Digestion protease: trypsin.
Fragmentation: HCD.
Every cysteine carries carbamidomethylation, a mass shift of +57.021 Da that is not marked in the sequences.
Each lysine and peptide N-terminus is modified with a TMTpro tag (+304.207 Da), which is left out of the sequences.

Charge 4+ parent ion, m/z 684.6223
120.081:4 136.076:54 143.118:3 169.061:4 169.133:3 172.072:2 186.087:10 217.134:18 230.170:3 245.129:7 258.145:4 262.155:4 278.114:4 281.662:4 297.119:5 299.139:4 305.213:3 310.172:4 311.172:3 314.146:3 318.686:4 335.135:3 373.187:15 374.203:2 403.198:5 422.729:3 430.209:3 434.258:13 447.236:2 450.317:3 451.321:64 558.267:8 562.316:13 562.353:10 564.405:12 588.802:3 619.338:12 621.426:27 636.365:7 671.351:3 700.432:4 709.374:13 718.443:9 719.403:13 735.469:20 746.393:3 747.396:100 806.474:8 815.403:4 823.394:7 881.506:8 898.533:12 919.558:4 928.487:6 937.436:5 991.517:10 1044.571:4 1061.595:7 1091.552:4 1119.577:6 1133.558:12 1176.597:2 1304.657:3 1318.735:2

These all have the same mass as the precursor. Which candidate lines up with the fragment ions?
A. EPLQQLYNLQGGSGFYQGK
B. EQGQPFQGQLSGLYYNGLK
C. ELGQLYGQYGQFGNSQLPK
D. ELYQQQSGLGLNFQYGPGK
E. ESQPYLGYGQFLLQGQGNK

Candidate B, EQGQPFQGQLSGLYYNGLK.

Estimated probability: 99%
Peaks accounted for: 120.081 -> imm(F); 136.076 -> imm(Y); 172.072 -> int(NG); 186.087 -> int(QG); 217.134 -> int(PF-CO); 245.129 -> int(PF); 258.145 -> int(LSG); 278.114 -> int(YN); 305.213 -> tag ion; 314.146 -> int(QGQ); 335.135 -> int(YNG); 373.187 -> int(QPF); 430.209 -> int(GQPF); 434.258 -> b1; 451.321 -> y1; 558.267 -> int(PFQGQ); 562.316 -> b2; 564.405 -> y2; 619.338 -> b3; 621.426 -> y3; 671.351 -> int(PFQGQL); 718.443 -> y4-NH3; 719.403 -> a4; 735.469 -> y4; 747.396 -> b4; 881.506 -> y5-NH3; 898.533 -> y5; 991.517 -> b6; 1044.571 -> y6-NH3; 1061.595 -> y6; 1119.577 -> b7; 1176.597 -> b8; 1304.657 -> b9; 1318.735 -> y9